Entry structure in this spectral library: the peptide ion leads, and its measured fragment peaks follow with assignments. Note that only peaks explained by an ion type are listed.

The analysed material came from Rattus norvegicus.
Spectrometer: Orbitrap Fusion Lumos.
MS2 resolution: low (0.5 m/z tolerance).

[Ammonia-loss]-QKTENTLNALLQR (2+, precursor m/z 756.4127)
m/z:157.0 height:12 annotation:y1-H2O
m/z:175.1 height:52 annotation:y1
m/z:212.2 height:10 annotation:a2
m/z:222.1 height:21 annotation:b2-H2O
m/z:240.1 height:49 annotation:b2
m/z:286.1 height:15 annotation:y2-NH3
m/z:303.2 height:24 annotation:y2
m/z:323.2 height:32 annotation:b3-H2O
m/z:341.1 height:23 annotation:b3
m/z:416.1 height:40 annotation:y3
m/z:442.2 height:12 annotation:a4
m/z:452.2 height:14 annotation:b4-H2O
m/z:470.2 height:24 annotation:b4
m/z:529.2 height:40 annotation:y4
m/z:567.1 height:15 annotation:b5-NH3
m/z:583.3 height:12 annotation:y5-NH3
m/z:584.3 height:17 annotation:b5
m/z:600.4 height:40 annotation:y5
m/z:601.4 height:15 annotation:y5+i
m/z:697.4 height:20 annotation:y6-NH3
m/z:714.4 height:100 annotation:y6
m/z:715.3 height:37 annotation:y6+i
m/z:827.4 height:80 annotation:y7
m/z:828.4 height:33 annotation:y7+i
m/z:928.6 height:54 annotation:y8
m/z:929.5 height:25 annotation:y8+i
m/z:1025.5 height:15 annotation:y9-NH3
m/z:1026.4 height:12 annotation:y9-NH3+i
m/z:1042.5 height:52 annotation:y9
m/z:1043.5 height:41 annotation:y9+i
m/z:1154.5 height:17 annotation:y10-NH3
m/z:1171.6 height:32 annotation:y10
m/z:1172.6 height:23 annotation:y10+i
m/z:1255.6 height:9 annotation:y11-NH3
m/z:1272.6 height:25 annotation:y11
m/z:1273.6 height:25 annotation:y11+i
Estimated probability: 99%

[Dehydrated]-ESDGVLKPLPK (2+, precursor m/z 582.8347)
m/z:129.1 height:78 annotation:y1-H2O
m/z:147.1 height:35 annotation:y1
m/z:171.1 height:12 annotation:a2
m/z:199.1 height:28 annotation:b2
m/z:226.1 height:40 annotation:y2-H2O
m/z:244.1 height:100 annotation:y2
m/z:314.1 height:13 annotation:b3
m/z:339.2 height:23 annotation:y3-H2O
m/z:371.1 height:51 annotation:b4
m/z:372.2 height:10 annotation:b4+i
m/z:454.2 height:54 annotation:y4
m/z:455.1 height:19 annotation:y4+i
m/z:470.1 height:44 annotation:b5
m/z:471.2 height:13 annotation:b5+i
m/z:565.3 height:13 annotation:b6-H2O
m/z:695.3 height:33 annotation:y6
m/z:696.3 height:12 annotation:y6+i
m/z:808.3 height:14 annotation:b8
m/z:921.5 height:12 annotation:b9
Estimated probability: 99%

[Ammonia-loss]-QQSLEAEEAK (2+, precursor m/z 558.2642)
m/z:129.1 height:100 annotation:y1-H2O
m/z:147.0 height:55 annotation:y1
m/z:212.1 height:25 annotation:a2
m/z:218.2 height:50 annotation:y2
m/z:222.0 height:12 annotation:b2-H2O
m/z:223.1 height:12 annotation:b2-NH3
m/z:240.1 height:66 annotation:b2
m/z:299.1 height:11 annotation:a3
m/z:309.1 height:46 annotation:b3-H2O
m/z:327.2 height:73 annotation:b3
m/z:347.1 height:39 annotation:y3
m/z:422.1 height:14 annotation:b4-H2O
m/z:440.2 height:17 annotation:b4
m/z:476.2 height:29 annotation:y4
m/z:530.2 height:12 annotation:y5-NH3
m/z:547.2 height:88 annotation:y5
m/z:548.3 height:22 annotation:y5+i
m/z:676.3 height:83 annotation:y6
m/z:677.3 height:20 annotation:y6+i
m/z:789.3 height:18 annotation:y7
m/z:876.4 height:23 annotation:y8
m/z:877.3 height:15 annotation:y8+i
Estimated probability: 99%

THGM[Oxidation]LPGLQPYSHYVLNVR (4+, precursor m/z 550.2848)
m/z:136.1 height:27 annotation:immonium Y
m/z:157.1 height:9 annotation:y1-H2O
m/z:175.1 height:18 annotation:y1
m/z:211.1 height:8 annotation:a2
m/z:239.2 height:12 annotation:b2
m/z:268.2 height:7 annotation:a3
m/z:296.1 height:9 annotation:b3
m/z:327.2 height:8 annotation:b6²⁺
m/z:388.2 height:14 annotation:y3
m/z:443.1 height:21 annotation:b4
m/z:450.9 height:21 annotation:y7²⁺
m/z:494.4 height:29 annotation:y8²⁺
m/z:501.2 height:19 annotation:y4
m/z:502.3 height:8 annotation:y4+i
m/z:556.3 height:23 annotation:b5
m/z:557.3 height:11 annotation:b5+i
m/z:600.4 height:27 annotation:y5
m/z:601.4 height:10 annotation:y5+i
m/z:624.6 height:49 annotation:y10²⁺
m/z:625.3 height:9 annotation:a6
m/z:710.4 height:29 annotation:b7
m/z:711.3 height:13 annotation:b7+i
m/z:763.4 height:24 annotation:y6
m/z:764.4 height:15 annotation:y6+i
m/z:773.4 height:100 annotation:y13²⁺
m/z:823.3 height:10 annotation:b8
m/z:900.5 height:12 annotation:y7
m/z:901.4 height:7 annotation:y7+i
m/z:987.5 height:17 annotation:y8
m/z:988.4 height:10 annotation:y8+i
m/z:1150.6 height:8 annotation:y9
m/z:1247.6 height:10 annotation:y10
m/z:1248.7 height:9 annotation:y10+i
Estimated probability: 99%

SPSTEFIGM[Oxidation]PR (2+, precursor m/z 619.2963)
m/z:157.1 height:100 annotation:a2
m/z:175.1 height:45 annotation:y1
m/z:185.1 height:81 annotation:b2
m/z:244.0 height:100 annotation:a3
m/z:254.1 height:25 annotation:b3-H2O or y2-H2O
m/z:272.1 height:59 annotation:y2 or b3
m/z:355.1 height:29 annotation:b4-H2O
m/z:476.2 height:84 annotation:y4
m/z:477.2 height:13 annotation:y4+i
m/z:589.2 height:58 annotation:y5
m/z:736.4 height:56 annotation:y6
m/z:737.3 height:23 annotation:y6+i
m/z:801.3 height:64 annotation:b8-H2O
m/z:802.4 height:34 annotation:b8-H2O+i
m/z:865.3 height:33 annotation:y7
m/z:866.3 height:13 annotation:y7+i
m/z:966.4 height:21 annotation:y8 or b9
m/z:1053.4 height:50 annotation:y9
m/z:1054.4 height:17 annotation:y9+i
Estimated probability: 99%